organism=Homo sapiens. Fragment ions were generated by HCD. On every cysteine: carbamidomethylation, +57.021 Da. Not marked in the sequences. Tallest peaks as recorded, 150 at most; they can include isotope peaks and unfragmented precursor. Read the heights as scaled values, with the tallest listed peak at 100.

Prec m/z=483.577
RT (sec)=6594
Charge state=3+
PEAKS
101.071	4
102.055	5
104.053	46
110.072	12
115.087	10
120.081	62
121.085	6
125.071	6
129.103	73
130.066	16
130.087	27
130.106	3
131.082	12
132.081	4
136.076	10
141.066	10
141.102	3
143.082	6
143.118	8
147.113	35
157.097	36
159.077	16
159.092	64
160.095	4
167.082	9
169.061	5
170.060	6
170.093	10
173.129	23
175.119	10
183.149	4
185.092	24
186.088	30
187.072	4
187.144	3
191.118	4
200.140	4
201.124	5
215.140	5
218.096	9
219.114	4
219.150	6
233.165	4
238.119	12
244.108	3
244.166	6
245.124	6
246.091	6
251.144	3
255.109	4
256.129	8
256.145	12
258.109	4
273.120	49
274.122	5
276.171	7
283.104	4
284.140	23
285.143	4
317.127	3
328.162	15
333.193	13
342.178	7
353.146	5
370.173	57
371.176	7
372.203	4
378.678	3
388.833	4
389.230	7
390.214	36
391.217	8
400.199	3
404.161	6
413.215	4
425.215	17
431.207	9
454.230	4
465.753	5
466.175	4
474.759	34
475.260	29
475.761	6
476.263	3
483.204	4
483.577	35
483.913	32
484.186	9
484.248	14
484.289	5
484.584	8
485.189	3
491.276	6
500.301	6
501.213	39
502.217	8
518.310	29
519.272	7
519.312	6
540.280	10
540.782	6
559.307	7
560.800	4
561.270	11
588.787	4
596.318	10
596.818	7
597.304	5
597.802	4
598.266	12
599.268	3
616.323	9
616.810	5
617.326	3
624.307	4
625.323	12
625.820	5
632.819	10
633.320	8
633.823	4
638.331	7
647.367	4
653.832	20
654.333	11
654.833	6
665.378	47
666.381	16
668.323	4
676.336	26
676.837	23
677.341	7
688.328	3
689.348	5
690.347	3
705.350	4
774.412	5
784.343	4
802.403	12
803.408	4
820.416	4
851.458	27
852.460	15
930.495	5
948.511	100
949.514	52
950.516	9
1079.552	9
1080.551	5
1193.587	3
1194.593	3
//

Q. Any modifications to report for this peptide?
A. No, none to report.

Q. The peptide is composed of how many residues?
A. Number of residues: 12.

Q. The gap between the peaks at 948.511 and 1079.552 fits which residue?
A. gap=131.041; residue=methionine (M); residue mass=131.040

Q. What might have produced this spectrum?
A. PSANMPWFKGWK (secure, 99%)

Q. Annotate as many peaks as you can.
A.
y1 147.113
y2 333.193
y3 390.214
y4 518.310
y5 665.378
y6 851.458
y7 948.511
y7(2+) 474.759
y8 1079.552
y8(2+) 540.280
y9 1193.587
y9(2+) 597.304
y10(2+) 632.819
y11(2+) 676.336
b2 185.092
b3 256.129
b4 370.173
b5 501.213
b6 598.266
b7 784.343
y1-H2O 129.103
y1-NH3 130.087
y3-H2O 372.203
y4-H2O 500.301
y4-NH3(2+) 251.144
y9-NH3(2+) 588.787
y10-NH3(2+) 624.307
b2-H2O 167.082
b3-H2O 238.119
b4-NH3 353.146
a2 157.097
a4 342.178
precursor(3+) 483.577
internal-SA-CO 131.082
internal-SA-H2O 141.066
internal-SA 159.077
internal-AN 186.088
internal-NM-CO 218.096
internal-GW 244.108
internal-NM 246.091
internal-SAN-H2O 255.109
internal-PW-CO 256.145
internal-SAN 273.120
internal-FK 276.171
internal-PW 284.140
internal-ANM 317.127
internal-SANM 404.161
internal-PWF 431.207
internal-WFKG 519.272
internal-PWFK 559.307
internal-PWFKG 616.323
internal-PWFKGW 802.403
imm(M) 104.053
imm(F) 120.081
imm(W) 159.092
imm(F) iso1 121.085
y1-H2O iso1 130.106
imm(W) iso1 160.095
internal-SAN iso1 274.122
internal-PW iso1 285.143
b4 iso1 371.176
y3 iso1 391.217
y7(2+) iso1 475.260
y7(2+) iso2 475.761
y7(2+) iso3 476.263
precursor(3+) iso1 483.913
precursor(3+) iso2 484.248
precursor(3+) iso3 484.584
b5 iso1 502.217
y4 iso1 519.312
y8(2+) iso1 540.782
y9(2+) iso1 597.802
b6 iso1 599.268
internal-PWFKG iso1 617.326
y10(2+) iso1 633.320
y10(2+) iso2 633.823
y5 iso1 666.381
y11(2+) iso1 676.837
y11(2+) iso2 677.341
internal-PWFKGW iso1 803.408
y6 iso1 852.460
y7 iso1 949.514
y7 iso2 950.516
y8 iso1 1080.551
y9 iso1 1194.593